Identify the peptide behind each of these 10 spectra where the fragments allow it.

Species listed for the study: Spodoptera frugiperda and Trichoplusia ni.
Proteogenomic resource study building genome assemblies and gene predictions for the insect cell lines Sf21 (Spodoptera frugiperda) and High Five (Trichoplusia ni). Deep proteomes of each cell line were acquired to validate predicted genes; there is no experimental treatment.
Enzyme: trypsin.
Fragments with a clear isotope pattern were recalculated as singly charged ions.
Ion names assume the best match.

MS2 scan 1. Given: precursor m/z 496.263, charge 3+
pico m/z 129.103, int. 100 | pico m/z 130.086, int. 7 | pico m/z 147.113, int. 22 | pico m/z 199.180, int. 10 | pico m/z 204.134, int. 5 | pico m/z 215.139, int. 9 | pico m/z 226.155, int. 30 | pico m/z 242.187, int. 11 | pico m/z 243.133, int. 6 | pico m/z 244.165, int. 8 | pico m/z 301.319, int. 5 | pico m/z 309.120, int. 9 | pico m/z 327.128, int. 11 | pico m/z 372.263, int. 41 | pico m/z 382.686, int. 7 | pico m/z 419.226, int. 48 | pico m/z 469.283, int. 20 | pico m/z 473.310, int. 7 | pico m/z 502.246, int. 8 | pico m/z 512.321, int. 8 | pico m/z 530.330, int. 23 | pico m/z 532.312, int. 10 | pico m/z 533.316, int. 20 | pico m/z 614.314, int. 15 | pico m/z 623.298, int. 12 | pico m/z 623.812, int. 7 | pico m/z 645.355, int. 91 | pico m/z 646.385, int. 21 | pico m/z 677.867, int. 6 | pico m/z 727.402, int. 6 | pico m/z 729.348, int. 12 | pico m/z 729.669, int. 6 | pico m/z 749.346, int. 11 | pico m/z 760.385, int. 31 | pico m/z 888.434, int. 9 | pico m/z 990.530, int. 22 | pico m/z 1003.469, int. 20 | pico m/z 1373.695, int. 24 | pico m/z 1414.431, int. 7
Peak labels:
129.103	y1-H2O
130.086	y1-NH3
147.113	y1
215.139	internal-LE-CO
226.155	internal-PK
242.187	b2
243.133	internal-LE
372.263	y3
473.310	y4
502.246	y10++
512.321	y5-H2O
530.330	y5
623.298	y12++
645.355	y6
727.402	b7
760.385	y7
888.434	y9
1003.469	y10
1373.695	y13
Matches: {"IKLEDGADN[+0.9840]GTPKK": "99%"}
Calculated mass: 1485.7675 Da
Share of listed intensity explained: 64%
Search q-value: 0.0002

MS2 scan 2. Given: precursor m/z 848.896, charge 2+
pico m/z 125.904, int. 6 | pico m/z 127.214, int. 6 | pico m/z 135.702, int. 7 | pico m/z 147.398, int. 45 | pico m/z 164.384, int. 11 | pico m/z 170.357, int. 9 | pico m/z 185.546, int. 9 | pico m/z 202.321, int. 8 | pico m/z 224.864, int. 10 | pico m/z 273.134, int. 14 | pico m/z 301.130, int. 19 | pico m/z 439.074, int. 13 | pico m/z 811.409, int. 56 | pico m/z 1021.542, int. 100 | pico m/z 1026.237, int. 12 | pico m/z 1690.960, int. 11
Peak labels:
273.134	a2
301.130	b2
811.409	y7
1021.542	y9
Matches: {"NWDEEPIPSVHSER selected as M+2": "60%"}

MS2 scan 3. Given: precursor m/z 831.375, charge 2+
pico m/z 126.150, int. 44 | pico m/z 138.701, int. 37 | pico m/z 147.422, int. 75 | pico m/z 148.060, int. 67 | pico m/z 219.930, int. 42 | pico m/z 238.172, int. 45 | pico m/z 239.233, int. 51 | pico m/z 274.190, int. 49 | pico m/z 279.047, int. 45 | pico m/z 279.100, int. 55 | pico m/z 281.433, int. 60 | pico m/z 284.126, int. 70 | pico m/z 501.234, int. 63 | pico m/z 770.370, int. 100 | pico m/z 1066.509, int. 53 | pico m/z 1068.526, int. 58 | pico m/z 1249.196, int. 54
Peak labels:
148.060	y1
279.100	y2
284.126	internal-GEP
501.234	b5
770.370	b8
1066.509	b11
Matches: {"KDAGEPATPAQMAGGME selected as M+1": "85%"}
Calculated mass: 1659.7233 Da
Share of listed intensity explained: 42%
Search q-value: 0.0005

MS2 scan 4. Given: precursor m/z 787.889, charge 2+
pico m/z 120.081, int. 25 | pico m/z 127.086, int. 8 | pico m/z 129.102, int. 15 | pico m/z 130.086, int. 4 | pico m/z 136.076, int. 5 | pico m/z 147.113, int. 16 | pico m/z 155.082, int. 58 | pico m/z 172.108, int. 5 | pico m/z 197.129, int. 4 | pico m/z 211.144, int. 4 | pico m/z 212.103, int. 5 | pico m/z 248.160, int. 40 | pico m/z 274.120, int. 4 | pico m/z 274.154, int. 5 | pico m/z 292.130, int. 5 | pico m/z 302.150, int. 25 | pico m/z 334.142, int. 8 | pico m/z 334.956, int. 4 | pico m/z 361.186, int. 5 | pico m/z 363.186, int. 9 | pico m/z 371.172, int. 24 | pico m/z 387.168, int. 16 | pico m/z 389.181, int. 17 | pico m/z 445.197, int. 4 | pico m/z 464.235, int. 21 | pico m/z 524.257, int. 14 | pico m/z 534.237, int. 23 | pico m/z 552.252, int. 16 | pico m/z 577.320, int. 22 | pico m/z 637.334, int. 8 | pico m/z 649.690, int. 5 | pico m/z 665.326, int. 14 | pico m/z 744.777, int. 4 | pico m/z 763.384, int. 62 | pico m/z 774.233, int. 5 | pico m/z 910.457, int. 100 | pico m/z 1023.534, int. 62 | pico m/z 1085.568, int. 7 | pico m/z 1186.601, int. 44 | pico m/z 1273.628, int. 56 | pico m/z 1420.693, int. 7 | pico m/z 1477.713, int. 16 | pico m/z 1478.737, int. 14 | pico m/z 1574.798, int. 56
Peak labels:
120.081	imm. F
127.086	a2
129.102	y1-H2O
130.086	y1-NH3
136.076	imm. Y
147.113	y1
155.082	b2
248.160	y2
274.120	internal-GFS-H2O
274.154	a3
292.130	internal-GFS
302.150	b3
334.142	internal-FGE
361.186	a4
363.186	y3
371.172	b4-H2O
389.181	b4
464.235	y4
534.237	b5-H2O
552.252	b5
577.320	y5
637.334	a6
665.326	b6
763.384	y7
910.457	y8
1023.534	y9
1186.601	y10
1273.628	y11
1420.693	y12
1477.713	y13
Matches: {"PGFSYLFGELTDTK": "99%"}
Calculated mass: 1573.7664 Da
Share of listed intensity explained: 83%
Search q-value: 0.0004

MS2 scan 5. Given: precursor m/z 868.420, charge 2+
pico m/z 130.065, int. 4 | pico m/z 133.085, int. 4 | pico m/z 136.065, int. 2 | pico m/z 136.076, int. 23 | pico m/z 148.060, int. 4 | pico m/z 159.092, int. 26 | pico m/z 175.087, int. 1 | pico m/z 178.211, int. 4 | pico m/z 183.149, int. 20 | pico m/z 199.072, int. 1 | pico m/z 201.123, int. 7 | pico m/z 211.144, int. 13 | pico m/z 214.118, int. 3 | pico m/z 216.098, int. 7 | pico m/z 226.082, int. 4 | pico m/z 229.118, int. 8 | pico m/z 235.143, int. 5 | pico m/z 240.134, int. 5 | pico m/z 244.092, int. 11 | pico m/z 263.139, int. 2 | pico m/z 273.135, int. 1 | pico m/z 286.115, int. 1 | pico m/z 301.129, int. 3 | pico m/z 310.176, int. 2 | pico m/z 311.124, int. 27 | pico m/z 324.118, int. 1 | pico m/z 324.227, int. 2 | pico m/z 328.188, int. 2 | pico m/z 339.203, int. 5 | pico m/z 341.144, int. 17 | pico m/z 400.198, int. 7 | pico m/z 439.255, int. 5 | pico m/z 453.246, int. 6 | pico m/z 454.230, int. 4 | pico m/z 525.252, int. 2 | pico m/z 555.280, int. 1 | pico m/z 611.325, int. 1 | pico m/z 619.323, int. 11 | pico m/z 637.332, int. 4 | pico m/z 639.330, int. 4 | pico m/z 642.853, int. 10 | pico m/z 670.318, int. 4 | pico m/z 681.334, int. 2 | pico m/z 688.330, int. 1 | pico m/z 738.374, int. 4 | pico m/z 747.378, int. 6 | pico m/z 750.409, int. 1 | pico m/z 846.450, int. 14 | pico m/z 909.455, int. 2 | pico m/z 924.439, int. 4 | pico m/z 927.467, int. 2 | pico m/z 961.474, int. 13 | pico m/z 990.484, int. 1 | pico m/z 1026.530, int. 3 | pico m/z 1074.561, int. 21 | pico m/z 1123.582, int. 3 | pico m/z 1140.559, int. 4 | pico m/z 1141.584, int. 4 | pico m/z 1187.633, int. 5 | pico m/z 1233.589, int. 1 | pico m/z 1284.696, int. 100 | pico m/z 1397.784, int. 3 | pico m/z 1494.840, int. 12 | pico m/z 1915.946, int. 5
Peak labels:
136.076	imm. Y
148.060	y1
159.092	imm. W
201.123	a2
229.118	b2
240.134	internal-PAA
310.176	b3-H2O
311.124	y2
328.188	b3
339.203	internal-PAAV
400.198	internal-VNW
453.246	internal-PAAVN
670.318	b6-H2O
688.330	b6
909.455	b9-H2O
927.467	b9
1026.530	b10
1140.559	b11
Matches: {"EVVGW[+15.9949]TPAAVNWVYE": "70%"}

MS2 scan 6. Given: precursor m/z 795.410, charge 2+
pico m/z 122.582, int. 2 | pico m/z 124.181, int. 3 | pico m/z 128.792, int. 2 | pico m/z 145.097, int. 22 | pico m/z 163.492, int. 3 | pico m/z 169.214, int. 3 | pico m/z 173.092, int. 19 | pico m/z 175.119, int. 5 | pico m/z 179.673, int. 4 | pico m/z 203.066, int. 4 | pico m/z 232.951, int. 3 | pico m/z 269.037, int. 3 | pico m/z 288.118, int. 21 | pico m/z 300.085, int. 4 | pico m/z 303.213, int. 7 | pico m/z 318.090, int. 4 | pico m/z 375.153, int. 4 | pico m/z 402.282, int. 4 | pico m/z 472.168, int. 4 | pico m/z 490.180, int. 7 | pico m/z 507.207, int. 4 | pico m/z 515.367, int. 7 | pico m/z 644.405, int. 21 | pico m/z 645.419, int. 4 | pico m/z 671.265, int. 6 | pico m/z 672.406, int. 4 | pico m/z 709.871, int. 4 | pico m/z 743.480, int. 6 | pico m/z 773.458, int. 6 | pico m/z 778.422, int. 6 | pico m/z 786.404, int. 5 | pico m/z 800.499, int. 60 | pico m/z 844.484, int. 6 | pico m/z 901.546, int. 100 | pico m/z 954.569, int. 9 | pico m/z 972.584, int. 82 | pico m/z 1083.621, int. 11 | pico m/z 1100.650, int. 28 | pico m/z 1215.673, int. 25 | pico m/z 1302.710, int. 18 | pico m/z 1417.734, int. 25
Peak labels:
145.097	a2
173.092	b2
203.066	internal-N[+0.9840]S
288.118	b3
303.213	y2
375.153	b4
402.282	y3
472.168	b5-H2O
490.180	b5
515.367	y4
644.405	y5
671.265	b7-H2O
743.480	y6
786.404	precursor-H2O++
800.499	y7
901.546	y8
954.569	y9-H2O
972.584	y9
1083.621	y10-NH3
1100.650	y10
1215.673	y11
1302.710	y12
1417.734	y13
Matches: {"TAN[+0.9840]SDQATGVEIVRK": "99%"}
Calculated mass: 1588.8057 Da
Share of listed intensity explained: 87%
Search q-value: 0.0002

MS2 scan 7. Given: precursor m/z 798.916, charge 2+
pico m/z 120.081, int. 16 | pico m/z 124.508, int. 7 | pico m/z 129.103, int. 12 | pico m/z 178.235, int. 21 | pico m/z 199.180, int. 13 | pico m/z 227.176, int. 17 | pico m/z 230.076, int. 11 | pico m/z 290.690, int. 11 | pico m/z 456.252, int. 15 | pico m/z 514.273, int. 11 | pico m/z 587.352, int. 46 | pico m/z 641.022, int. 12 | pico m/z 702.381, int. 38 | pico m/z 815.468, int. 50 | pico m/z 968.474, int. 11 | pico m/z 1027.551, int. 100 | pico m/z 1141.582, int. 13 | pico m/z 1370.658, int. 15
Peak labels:
199.180	a2
227.176	b2
230.076	internal-ND
456.252	b4
514.273	y9++
587.352	y5
702.381	y6
815.468	y7
1027.551	y9
1141.582	y10
1370.658	y12
Matches: {"LLNDNPDIN[+0.9840]GLEIR": "90%"}
Calculated mass: 1595.8155 Da
Share of listed intensity explained: 79%
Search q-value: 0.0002

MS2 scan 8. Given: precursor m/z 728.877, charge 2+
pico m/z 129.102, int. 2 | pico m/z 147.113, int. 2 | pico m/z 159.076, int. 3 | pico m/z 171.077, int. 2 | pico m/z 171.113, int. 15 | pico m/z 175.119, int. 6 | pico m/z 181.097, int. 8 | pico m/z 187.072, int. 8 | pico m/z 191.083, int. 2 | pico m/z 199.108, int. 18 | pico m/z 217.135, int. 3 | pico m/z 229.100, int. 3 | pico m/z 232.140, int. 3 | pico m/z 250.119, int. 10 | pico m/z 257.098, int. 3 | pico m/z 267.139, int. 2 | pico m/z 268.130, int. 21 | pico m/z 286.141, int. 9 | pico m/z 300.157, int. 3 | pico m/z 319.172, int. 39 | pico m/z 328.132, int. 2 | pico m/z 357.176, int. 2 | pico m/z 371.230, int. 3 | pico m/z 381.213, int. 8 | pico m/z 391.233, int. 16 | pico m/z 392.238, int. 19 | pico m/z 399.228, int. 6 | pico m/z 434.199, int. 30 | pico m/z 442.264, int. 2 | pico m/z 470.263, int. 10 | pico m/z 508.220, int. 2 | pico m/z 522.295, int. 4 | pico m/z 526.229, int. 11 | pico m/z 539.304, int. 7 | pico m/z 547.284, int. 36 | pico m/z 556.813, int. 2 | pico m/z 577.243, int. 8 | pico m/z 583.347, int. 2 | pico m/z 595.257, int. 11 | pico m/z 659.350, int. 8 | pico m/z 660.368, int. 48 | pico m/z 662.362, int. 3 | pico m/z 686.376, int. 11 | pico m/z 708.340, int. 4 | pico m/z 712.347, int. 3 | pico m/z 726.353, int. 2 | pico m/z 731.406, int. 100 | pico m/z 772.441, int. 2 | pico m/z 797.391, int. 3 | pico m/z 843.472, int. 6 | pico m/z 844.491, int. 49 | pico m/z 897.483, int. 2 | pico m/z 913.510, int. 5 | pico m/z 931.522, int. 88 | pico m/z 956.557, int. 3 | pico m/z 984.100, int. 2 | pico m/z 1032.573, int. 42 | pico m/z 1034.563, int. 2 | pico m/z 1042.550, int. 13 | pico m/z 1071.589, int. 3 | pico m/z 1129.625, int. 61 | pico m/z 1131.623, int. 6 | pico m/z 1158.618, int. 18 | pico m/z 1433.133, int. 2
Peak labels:
171.113	internal-PT-CO
175.119	y1
181.097	internal-PT-H2O
199.108	internal-PT
229.100	a2
232.140	y2
257.098	b2
268.130	internal-PTS-H2O
286.141	internal-PTS
319.172	y3
328.132	b3
357.176	internal-APTS
434.199	y4
470.263	internal-PTSLA
508.220	b5-H2O
526.229	b5
547.284	y5
583.347	internal-PTSLAL
595.257	b6-H2O
660.368	y6
708.340	b7-H2O
726.353	b7
731.406	y7
797.391	b8
844.491	y8
913.510	y9-H2O
931.522	y9
1032.573	y10
1129.625	y11
Matches: {"C[+39.9949]LAPTSLALLDSGR": "75%"}

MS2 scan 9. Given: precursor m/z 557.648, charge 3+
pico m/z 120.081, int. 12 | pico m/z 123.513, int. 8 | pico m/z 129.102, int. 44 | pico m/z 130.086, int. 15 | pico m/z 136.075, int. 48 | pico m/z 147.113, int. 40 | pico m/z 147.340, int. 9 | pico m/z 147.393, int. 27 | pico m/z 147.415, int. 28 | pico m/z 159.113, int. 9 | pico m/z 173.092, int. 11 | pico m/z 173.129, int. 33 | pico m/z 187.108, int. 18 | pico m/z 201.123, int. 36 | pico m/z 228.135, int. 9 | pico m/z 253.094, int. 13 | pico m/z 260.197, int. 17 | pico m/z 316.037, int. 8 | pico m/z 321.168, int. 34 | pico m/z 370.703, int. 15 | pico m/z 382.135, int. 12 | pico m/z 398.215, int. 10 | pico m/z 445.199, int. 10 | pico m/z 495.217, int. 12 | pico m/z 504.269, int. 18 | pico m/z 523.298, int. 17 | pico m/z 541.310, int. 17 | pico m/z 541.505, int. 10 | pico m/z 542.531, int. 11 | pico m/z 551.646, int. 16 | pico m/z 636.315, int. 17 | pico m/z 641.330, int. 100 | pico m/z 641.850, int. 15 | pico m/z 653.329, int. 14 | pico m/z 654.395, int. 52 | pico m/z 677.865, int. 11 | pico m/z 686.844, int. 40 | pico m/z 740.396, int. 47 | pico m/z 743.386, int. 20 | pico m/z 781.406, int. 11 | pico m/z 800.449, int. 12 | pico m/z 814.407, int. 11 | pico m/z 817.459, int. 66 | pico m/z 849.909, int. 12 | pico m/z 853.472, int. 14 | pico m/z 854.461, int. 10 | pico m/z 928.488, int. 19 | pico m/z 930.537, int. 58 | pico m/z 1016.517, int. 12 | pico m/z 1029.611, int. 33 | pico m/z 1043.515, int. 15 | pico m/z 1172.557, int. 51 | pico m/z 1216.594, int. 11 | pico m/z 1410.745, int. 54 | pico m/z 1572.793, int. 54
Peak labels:
129.102	y1-H2O
130.086	y1-NH3
136.075	imm. Y
147.113	y1
173.092	a2
253.094	internal-HD
260.197	y2
321.168	y5++
370.703	y6++
382.135	internal-HDE
495.217	internal-HDEL
504.269	y4
523.298	b5-H2O
541.310	b5
551.646	precursor-NH3+++
641.330	y5
654.395	b6
740.396	y6
817.459	b7
853.472	y7
930.537	b8
1029.611	b9
1410.745	b12
Matches: {"EAARIIYLVHDELK selected as M+1": "99%"}
Calculated mass: 1668.9199 Da
Share of listed intensity explained: 57%
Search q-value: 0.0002

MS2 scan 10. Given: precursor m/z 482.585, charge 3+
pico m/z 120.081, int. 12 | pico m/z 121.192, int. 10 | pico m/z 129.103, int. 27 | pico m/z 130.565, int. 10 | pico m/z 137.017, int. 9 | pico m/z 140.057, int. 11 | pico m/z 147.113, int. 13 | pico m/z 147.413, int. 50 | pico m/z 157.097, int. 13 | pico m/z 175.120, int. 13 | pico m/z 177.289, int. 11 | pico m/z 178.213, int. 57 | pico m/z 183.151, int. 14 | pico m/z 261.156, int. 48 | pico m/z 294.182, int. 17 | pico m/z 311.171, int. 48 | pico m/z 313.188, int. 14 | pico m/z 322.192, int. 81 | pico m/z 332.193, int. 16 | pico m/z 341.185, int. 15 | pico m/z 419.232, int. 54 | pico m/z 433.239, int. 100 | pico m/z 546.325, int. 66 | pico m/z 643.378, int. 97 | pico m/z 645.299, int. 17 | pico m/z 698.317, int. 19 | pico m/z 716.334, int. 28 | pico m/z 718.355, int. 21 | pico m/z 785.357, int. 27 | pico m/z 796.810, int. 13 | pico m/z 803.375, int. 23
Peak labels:
129.103	y1-H2O
147.113	y1
261.156	y3
313.188	y7-H2O++
322.192	y7++
332.193	y4
433.239	y5
546.325	y6
643.378	y7
645.299	b6
716.334	b7
785.357	b8-H2O
803.375	b8
Matches: {"KGW[+15.9949]EAGASPLTAGGK": "70%"}